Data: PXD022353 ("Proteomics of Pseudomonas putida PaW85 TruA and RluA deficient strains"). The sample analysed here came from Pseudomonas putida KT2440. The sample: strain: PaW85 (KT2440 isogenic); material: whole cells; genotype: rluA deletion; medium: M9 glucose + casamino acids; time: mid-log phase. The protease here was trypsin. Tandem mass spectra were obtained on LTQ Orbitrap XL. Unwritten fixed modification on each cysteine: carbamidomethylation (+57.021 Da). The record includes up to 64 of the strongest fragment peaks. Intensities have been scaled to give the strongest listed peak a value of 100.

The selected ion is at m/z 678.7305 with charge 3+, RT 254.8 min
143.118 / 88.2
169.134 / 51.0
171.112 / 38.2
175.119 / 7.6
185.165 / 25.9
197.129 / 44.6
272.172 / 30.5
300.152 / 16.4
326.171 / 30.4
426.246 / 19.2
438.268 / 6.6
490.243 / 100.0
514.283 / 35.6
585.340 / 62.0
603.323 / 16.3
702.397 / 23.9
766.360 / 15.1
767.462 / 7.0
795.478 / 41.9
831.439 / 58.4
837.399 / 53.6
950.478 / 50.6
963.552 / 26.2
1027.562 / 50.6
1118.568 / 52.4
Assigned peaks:
| m/z | ion |
|---|---|
| 175.119 | y1+ +R |
| 490.243 | y4+ +PM(ox)A |
| 603.323 | y5+ +I |
| 702.397 | y6+ +V |
| 831.439 | y7+ +E |
| 1027.562 | y9+ +PV |
| 514.283 | y9++ |
| 426.246 | y4-CH4SO+ |
| 185.165 | a2+ |
| 326.171 | internal PVE |
| 438.268 | internal PVLGA |
| 585.340 | internal PVLGAF |
Putative peptide: LVPVLGAFPLPVEVIPM(ox)AR 90%
Formula: C97H160N22O23S
Calculated mass: 2033.1747 Da
Precursor mass error: -2.5 ppm
Intensity explained: 46%
Protein's organism: Pseudomonas putida
Precursor neutral mass: 2033.170 Da
Likely co-fragmented peptide: GIEFELLNPALADFDLEK (3+), giving b2+ 171.112, y6+ 766.360, y7+ 837.399, y8+ 950.478, y10+ 1118.568